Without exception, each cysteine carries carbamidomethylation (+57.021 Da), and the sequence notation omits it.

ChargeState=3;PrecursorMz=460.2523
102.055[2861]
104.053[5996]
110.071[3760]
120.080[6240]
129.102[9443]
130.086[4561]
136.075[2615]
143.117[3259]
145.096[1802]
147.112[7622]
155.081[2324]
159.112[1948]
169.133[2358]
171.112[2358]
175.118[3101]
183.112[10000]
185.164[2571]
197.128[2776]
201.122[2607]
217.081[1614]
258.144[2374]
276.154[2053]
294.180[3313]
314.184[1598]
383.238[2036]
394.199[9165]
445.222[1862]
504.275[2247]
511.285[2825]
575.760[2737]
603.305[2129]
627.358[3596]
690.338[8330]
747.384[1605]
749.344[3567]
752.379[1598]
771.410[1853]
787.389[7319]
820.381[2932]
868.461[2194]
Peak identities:
m/z 147.112: y1 +K
m/z 383.238: y3 +HV
m/z 627.358: y5 +PF
m/z 314.184: y5^2
m/z 771.410: y7 +GS
m/z 868.461: y8 +P
m/z 511.285: b5
m/z 129.102: y1-18
m/z 130.086: y1-17
m/z 294.180: PVP internal
m/z 110.071: Imm-H
m/z 120.080: Imm-F
Likeliest peptide: ADKPVPGSPFHVK, highly likely
Modifications: none
Elemental formula: C64H99N17O17
Calculated monoisotopic mass: 1377.7405 Da
Bonds covered: 5 of 12
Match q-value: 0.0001
Measured neutral mass: 1377.735 Da
Cleavage: one end was not made by the enzyme

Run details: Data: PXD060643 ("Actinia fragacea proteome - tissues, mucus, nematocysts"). Species of origin: Actinia fragacea. Experimental condition: extract: SDT buffer protein extract, trypsin digest. Proteolysis: trypsin. The measurements used Q Exactive HF as the mass spectrometer and HCD for fragmentation.